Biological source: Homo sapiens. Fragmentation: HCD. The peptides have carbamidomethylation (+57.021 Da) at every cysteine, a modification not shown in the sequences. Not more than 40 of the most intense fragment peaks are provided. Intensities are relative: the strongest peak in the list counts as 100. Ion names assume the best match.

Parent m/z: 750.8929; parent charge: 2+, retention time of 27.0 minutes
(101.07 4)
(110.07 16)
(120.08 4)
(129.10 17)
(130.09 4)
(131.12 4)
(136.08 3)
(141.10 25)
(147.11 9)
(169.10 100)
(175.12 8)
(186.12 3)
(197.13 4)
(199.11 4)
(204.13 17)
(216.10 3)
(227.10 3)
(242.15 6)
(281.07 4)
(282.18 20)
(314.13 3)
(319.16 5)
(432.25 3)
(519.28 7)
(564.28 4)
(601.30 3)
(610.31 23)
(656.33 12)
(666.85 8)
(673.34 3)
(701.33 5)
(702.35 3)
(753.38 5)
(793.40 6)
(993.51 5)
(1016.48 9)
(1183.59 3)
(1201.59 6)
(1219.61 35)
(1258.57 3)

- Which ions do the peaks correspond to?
  147.11 y1 +K
204.13 y2 +G
319.16 y3 +D
432.25 y4 +L
519.28 y5 +S
656.33 y6 +H
793.40 y7 +H
993.51 y9 +SL
1219.61 y11 +PE
610.31 y11^2
666.85 y12^2 +L
169.10 b2 +PA
282.18 b3 +L
129.10 y1-H2O
130.09 y1-NH3
186.12 y2-H2O
1201.59 y11-H2O
601.30 y11-H2O^2
141.10 a2
199.11 int. PE-CO
227.10 int. PE
314.13 int. PES
564.28 int. PESLH
701.33 int. PESLHH
110.07 H immonium

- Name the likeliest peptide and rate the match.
  1) PALPESLHHSLDGK - 99%

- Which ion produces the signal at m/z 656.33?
  The ion y6 accounts for m/z 656.33: the last 6 residues (HSLDGK), charge 1+.

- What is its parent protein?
  Sulfhydryl oxidase 2 (QSOX2, Q6ZRP7), residues 619 to 632.